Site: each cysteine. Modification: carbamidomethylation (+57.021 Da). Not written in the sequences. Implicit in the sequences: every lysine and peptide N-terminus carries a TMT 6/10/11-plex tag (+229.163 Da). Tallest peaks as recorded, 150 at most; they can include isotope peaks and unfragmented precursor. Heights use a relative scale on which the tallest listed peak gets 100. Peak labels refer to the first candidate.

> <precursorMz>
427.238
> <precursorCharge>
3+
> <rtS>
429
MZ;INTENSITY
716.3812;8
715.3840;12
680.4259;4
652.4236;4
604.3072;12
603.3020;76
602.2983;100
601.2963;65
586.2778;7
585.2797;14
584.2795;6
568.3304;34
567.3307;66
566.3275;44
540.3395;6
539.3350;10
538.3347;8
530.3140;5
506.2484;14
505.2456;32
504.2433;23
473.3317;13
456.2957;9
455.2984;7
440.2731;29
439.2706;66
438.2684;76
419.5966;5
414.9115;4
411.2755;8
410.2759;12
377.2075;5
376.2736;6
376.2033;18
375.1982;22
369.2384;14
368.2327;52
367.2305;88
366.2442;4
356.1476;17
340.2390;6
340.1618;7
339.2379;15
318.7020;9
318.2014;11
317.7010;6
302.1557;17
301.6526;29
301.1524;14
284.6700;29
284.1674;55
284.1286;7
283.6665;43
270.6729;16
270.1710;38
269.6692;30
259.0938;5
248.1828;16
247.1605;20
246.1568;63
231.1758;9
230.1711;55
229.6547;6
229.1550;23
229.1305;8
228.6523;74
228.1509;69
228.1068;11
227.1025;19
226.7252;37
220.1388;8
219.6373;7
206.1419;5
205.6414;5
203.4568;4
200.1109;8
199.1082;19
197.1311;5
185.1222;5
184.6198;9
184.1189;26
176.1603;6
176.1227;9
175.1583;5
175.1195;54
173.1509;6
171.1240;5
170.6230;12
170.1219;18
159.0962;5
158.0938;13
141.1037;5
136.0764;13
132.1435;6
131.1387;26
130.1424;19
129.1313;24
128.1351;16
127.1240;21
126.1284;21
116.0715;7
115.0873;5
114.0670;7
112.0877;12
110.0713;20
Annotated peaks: y1 at 175.1195, y2 at 246.1568, y3 at 375.1982, y4 at 504.2433, y5 at 601.2963, y5^2+ at 301.1524, b1 at 367.2305, b1^2+ at 184.1189, b2 at 438.2684, b2^2+ at 219.6373, b3 at 566.3275, b3^2+ at 283.6665, y1-NH3 at 158.0938, y2-H2O at 228.1509, y2-NH3 at 229.1305, a1 at 339.2379, a2 at 410.2759, a3 at 538.3347, int. PE-CO at 199.1082, int. PE at 227.1025, int. EE at 259.0938, int. PEE at 356.1476, immonium H at 110.0713, immonium R-NH3 at 112.0877, tag ion at 230.1711, tag reporter at 126.1284, tag reporter at 127.1240, tag reporter at 128.1351, tag reporter at 129.1313, tag reporter at 130.1424, tag reporter at 131.1387, tag reporter M+1 at 132.1435, y1 M+1 at 176.1227, b1^2+ M+1 at 184.6198, b1^2+ M+2 at 185.1222, y2-H2O M+1 at 229.1550, tag ion M+1 at 231.1758, y2 M+1 at 247.1605, a1 M+1 at 340.2390
Candidate sequences:
* HAQLPEEAR 0.90
PTMs: only the fixed ones
Calculated monoisotopic mass: 1278.6883 Da
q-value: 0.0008
Order not shown by the fragments: none

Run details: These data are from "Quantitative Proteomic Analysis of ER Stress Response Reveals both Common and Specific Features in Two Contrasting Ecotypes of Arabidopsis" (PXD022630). The biological material was derived from Arabidopsis thaliana. Sample details: material: whole seedlings. Protease: trypsin. Fragment spectra were generated by HCD and measured on Q Exactive.